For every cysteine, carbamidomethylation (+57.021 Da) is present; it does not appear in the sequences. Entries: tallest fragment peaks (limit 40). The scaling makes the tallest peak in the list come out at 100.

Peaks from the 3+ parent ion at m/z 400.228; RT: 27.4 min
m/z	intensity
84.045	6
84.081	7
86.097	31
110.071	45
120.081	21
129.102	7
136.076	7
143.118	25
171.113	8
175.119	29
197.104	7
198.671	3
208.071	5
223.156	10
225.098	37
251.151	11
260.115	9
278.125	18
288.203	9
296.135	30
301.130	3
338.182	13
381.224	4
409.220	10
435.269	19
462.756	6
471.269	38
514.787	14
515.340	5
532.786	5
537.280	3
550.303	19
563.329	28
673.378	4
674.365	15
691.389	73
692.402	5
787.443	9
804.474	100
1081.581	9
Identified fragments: 175.119 = y1; 288.203 = y2; 435.269 = y3; 563.329 = y4; 691.389 = y5; 804.474 = y6; 471.269 = y7++; 514.787 = y8++; 550.303 = y9++; 171.113 = b2; 674.365 = y5-NH3; 787.443 = y6-NH3; 462.756 = y7-NH3++; 1081.581 = y9-H2O; 143.118 = a2; 197.104 = internal-SH-CO; 223.156 = internal-HL-CO; 225.098 = internal-SH; 251.151 = internal-HL; 278.125 = internal-ASH-H2O; 296.135 = internal-ASH; 338.182 = internal-SHL; 409.220 = internal-ASHL; 84.045 = Q-NH3 immonium; 86.097 = L/I immonium; 110.071 = H immonium; 120.081 = F immonium
Possible sequences:
#1 VASHLQQFIR	0.99
Molecular formula: C54H87N17O14
Backbone bonds with an ion: 9 of 9
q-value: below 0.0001

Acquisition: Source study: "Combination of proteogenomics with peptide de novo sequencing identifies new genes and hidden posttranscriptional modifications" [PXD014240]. Biological source: Sordaria macrospora. Experimental condition: strain: R19027 (wild type); genotype: wild type; genome: PRJNA391581; material: mycelium; time: 7 days; medium: BMM liquid medium; method: trypsin digestion, pH 8. Proteins were cut into peptides with trypsin.